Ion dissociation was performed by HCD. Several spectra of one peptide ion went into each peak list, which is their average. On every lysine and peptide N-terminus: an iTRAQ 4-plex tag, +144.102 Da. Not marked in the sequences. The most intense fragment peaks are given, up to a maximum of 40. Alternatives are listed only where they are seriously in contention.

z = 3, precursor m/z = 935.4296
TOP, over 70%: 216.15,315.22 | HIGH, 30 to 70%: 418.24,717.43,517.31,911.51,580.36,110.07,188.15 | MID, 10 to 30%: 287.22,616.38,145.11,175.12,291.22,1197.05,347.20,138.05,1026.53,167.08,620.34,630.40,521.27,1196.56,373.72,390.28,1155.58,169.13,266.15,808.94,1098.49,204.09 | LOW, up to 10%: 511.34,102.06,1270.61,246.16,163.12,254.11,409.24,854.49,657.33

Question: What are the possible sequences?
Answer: AVPVS[+79.9663]PSAVEEDEDEDGHTVVATAR [strong, 95%]

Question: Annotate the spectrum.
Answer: b1 = 216.15 | b2 = 315.22 | y4 = 418.24 | y7 = 717.43 | y5 = 517.31 | y9 = 911.51 | b5-H3PO4 = 580.36 | imm(H) = 110.07 | a1 = 188.15 | a2 = 287.22 | y6 = 616.38 | tag ion = 145.11 | y1 = 175.12 | y23-H3PO4^2 iso1 = 1197.05 | y3 = 347.20 | y10 = 1026.53 | y23-H3PO4^2 = 1196.56 | y11 = 1155.58 | y21-H3PO4^2 = 1098.49 | b4 = 511.34 | imm(E) = 102.06 | y12 = 1270.61 | y2 = 246.16 | y8 = 854.49

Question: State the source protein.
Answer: Tight junction protein 1 (Tjp1, P39447), residues 1610 to 1634.

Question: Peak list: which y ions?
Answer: y1, y2, y3, y4, y5, y6, y7, y8, y9, y10, y11 and y12.

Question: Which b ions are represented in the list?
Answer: b1, b2 and b4.